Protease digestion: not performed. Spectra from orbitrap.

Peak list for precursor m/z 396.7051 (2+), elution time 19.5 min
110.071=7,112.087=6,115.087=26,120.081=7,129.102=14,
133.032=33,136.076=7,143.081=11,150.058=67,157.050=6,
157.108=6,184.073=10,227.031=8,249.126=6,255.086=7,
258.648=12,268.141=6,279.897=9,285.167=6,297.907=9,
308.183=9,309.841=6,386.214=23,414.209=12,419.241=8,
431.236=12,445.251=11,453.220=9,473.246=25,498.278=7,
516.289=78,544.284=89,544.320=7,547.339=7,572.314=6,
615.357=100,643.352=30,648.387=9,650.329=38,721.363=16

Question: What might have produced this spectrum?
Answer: AASRSAVM
Match probability: 99%
Runners-up: nothing close

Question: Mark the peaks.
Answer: 150.06 is y1, 249.13 is y2, 650.33 is y6, 721.36 is y7, 143.08 is b2, 386.21 is b4, 473.25 is b5, 544.28 is b6, 643.35 is b7, 115.09 is a2, 445.25 is a5, 516.29 is a6, 615.36 is a7, 112.09 is imm. R-NH3
Likely co-fragmented peptide: RQEQTKRML [z=3] - 285.17 is b2, 414.21 is b3, 419.24 is y3, 547.34 is y4, 648.39 is y5